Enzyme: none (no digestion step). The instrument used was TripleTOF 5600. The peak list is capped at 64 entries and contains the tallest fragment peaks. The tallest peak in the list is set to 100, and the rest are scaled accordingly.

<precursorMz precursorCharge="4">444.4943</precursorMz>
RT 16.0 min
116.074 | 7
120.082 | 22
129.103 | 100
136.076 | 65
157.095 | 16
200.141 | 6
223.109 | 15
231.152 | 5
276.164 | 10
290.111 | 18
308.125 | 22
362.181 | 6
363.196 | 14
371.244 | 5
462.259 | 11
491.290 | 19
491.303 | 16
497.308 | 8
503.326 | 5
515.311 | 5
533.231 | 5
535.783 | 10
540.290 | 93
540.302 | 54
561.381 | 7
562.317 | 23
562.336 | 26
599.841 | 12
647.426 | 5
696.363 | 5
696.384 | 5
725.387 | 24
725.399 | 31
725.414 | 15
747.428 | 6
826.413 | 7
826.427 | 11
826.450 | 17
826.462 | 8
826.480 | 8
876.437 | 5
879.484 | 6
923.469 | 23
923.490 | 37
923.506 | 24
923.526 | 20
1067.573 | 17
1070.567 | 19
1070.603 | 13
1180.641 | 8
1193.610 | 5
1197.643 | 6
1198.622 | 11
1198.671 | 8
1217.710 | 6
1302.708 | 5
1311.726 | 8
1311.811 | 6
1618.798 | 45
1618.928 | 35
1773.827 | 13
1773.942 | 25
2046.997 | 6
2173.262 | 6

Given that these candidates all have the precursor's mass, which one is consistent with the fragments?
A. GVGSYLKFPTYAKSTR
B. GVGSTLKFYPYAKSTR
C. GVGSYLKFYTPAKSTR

A = GVGSYLKFPTYAKSTR. Matches (b and y ions) = 16 for A, 8 for B and 14 for C.

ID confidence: 99%
Fragment matches: 120.082 immonium F, 129.103 a2, 136.076 immonium Y, 157.095 b2, 200.141 internal AK, 276.164 y2, 290.111 internal GSY-H2O, 308.125 internal GSY, 363.196 y3, 462.259 y8^2, 491.290 y4, 535.783 y9^2, 540.290 y14^3, 562.336 y5, 599.841 y10^2, 725.399 y6, 826.450 y7, 923.490 y8, 1070.567 y9, 1180.641 y10-H2O, 1198.671 y10, 1311.726 y11, 1618.798 y14